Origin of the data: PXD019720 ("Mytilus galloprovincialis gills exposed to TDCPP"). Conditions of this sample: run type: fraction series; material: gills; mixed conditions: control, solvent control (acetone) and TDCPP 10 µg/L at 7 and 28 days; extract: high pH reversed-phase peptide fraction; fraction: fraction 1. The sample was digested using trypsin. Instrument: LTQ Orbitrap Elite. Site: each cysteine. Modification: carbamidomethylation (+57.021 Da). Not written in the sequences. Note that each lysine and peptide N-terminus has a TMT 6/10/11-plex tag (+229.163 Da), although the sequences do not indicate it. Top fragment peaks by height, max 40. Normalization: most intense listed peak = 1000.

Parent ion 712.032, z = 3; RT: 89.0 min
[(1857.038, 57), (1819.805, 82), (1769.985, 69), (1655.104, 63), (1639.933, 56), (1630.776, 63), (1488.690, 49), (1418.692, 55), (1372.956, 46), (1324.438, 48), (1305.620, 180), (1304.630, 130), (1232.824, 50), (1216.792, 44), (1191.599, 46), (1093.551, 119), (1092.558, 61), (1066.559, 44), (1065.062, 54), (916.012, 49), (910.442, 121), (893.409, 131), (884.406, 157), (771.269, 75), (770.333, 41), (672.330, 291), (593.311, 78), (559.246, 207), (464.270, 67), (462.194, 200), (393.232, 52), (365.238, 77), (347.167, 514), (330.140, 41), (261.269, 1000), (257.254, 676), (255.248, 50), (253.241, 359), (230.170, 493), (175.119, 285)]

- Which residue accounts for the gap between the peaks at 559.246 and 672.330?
  The interval measures 113.084 and matches leucine or isoleucine (L/I), residue mass 113.084.

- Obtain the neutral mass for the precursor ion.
  The calculation (m/z − 1.00728) × 3 returns 2133.074 Da.

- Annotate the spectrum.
  175.119: y1; 347.167: y3; 462.194: y4; 559.246: y5; 672.330: y6; 884.406: y8; 393.232: b1; 464.270: b2; 593.311: b3; 330.140: y3-17; 770.333: y7-17; 365.238: a1; 230.170: tag ion

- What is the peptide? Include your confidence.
  YAEGENKPDLPN(deam)GDR
Probability: 99%

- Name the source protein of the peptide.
  VWFC domain-containing protein (MGAL_10B074676, A0A8B6EZH8), residues 104 to 118.

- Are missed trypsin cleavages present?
  None were missed.

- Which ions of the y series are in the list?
  y1, y3, y4, y5, y6 and y8.

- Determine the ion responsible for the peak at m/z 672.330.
  m/z: 672.330 | Ion: y6 | Description: the last 6 residues (LPNGDR), charge 1+